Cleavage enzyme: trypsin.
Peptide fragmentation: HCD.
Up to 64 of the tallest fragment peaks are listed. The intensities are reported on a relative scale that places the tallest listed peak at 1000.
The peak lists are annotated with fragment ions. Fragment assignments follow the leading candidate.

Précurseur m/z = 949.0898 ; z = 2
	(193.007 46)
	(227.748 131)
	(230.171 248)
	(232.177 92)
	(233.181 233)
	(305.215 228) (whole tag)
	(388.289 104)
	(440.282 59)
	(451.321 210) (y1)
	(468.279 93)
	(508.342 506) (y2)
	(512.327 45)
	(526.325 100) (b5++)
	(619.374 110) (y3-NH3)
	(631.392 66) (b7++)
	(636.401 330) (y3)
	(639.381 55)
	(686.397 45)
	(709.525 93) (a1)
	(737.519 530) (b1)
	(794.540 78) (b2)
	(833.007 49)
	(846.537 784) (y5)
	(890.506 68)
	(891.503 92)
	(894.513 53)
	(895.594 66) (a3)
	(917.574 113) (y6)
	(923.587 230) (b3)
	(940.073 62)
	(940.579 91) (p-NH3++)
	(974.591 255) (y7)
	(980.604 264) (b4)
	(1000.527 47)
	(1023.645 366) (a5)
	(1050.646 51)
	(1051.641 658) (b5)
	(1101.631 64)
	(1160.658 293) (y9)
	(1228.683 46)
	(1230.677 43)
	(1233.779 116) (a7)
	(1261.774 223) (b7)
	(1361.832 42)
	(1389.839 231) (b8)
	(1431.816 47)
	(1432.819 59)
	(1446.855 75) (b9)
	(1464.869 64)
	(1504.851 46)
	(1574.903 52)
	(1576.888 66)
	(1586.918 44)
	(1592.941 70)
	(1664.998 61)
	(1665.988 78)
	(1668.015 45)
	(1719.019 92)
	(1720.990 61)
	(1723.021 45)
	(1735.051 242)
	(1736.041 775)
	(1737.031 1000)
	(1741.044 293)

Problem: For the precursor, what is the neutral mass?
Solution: The calculation (m/z − 1.00728) × 2 returns 1896.165 Da.

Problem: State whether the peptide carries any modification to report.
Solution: Yes, the peptide carries a TMTpro tag on the N-terminus, a TMTpro tag on K1 and a TMTpro tag on K10.

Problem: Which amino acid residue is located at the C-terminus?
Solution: K = lysine.

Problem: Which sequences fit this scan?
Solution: (tmtpro)-K(tmtpro)GEGAPIQGK(tmtpro)
Assignment confidence: 0.99